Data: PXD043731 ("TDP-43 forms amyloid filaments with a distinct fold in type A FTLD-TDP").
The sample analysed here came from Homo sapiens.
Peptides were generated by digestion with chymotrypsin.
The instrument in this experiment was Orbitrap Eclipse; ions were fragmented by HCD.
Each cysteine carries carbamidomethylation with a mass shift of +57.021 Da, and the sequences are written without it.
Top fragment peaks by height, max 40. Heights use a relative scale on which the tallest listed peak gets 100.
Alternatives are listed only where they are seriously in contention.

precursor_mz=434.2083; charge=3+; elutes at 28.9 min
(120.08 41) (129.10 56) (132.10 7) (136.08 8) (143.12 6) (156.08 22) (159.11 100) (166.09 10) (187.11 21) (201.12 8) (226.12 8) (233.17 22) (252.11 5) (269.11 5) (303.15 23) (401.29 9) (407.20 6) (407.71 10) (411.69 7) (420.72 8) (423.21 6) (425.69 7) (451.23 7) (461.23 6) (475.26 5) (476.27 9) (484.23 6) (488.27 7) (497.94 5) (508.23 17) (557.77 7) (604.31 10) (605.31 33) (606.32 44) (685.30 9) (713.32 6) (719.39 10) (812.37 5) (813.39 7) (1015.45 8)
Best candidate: SVVSDKNHMHF
P(correct): 99%
PTMs: none; Elemental formula: C56H85N17O17S; Calculated monoisotopic mass: 1299.6030 Da; Error: +0.1 ppm; Share of listed intensity explained: 43%; Bond coverage: 6 of 10; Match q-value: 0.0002; From protein: FACT complex subunit SPT16 (SUPT16H, Q9Y5B9); Organism: Homo sapiens; Order not fixed by the main ion series: S1-V2, S4-D5, N7-M9
Fragment annotation:
120.08: imm F
159.11: a2
166.09: y1
187.11: b2
252.11: internal NH
269.11: internal HM
303.15: y2
407.20: y6(2+)
508.23: y8(2+)
557.77: y9(2+)
685.30: y5
813.39: y6
1015.45: y8